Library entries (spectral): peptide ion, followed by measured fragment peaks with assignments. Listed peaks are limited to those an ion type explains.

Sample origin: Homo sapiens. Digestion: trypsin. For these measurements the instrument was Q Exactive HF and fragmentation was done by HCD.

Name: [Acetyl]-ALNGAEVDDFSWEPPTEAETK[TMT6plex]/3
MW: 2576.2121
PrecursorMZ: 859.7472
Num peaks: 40
120.081 73 F immonium
159.092 78 W immonium
171.113 25 PT-CO internal
172.072 29 NG internal
181.097 26 PT-H2O internal
195.113 17 PP internal
199.108 40 PT internal
201.087 13 AE internal
227.139 31 b2
228.134 41 LN internal
230.170 75 tag ion
231.098 16 TE internal
243.109 14 NGA internal
246.123 11 SW-CO internal
258.108 11 GAE internal
274.118 12 SW internal
285.156 21 LNG internal
296.161 19 PPT internal
341.182 27 b3
372.151 12 NGAE internal
376.276 60 y1
398.203 100 b4
399.188 13 PTEA internal
425.202 23 EPPT internal
451.229 10 b5-H2O
452.214 12 b5-NH3
469.240 31 b5
477.323 78 y2
502.776 21 y7++
542.298 12 y8-H2O++
551.303 75 y8++
580.272 11 b6-H2O
598.283 12 b6
606.366 56 y3
677.403 77 y4
788.434 12 y5-H2O
806.445 33 y5
907.494 42 y6
1004.545 41 y7
1101.599 76 y8
Match probability: 99%

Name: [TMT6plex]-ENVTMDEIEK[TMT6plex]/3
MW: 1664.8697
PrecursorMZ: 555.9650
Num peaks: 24
217.082 7 DE-CO internal
230.170 50 tag ion
245.077 17 DE internal
247.075 11 MD internal
331.217 6 a1
359.212 21 b1
376.276 71 y1
445.260 10 a2
473.256 73 b2
487.308 18 y2-H2O
505.318 100 y2
544.329 38 a3
572.324 55 b3
618.402 22 y3
645.376 8 a4
655.361 29 b4-H2O
673.371 47 b4
729.433 7 y4-H2O
747.444 6 y4
804.412 8 b5
862.472 8 y5
919.439 51 b6
1020.488 6 a7
1048.481 13 b7
Match probability: 99%